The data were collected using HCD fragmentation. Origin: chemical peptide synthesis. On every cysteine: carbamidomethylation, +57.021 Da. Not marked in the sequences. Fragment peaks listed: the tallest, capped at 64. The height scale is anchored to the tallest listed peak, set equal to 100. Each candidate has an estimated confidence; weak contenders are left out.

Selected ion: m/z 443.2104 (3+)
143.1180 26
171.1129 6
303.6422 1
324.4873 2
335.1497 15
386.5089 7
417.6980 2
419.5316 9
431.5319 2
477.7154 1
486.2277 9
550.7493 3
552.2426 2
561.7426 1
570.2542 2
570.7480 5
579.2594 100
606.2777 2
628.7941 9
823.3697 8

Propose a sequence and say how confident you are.
AVGEHIDRDCR (99%)

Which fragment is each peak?
ion	m/z
a2	143.1180
b2	171.1129
y4(2+)	303.6422
y2	335.1497
y9(3+)	386.5089
y6(2+)	417.6980
y10(3+)	419.5316
y7-17(2+)	477.7154
y7(2+)	486.2277
y8(2+)	550.7493
y9-18(2+)	570.2542
y9-17(2+)	570.7480
y9(2+)	579.2594
y4	606.2777
y10(2+)	628.7941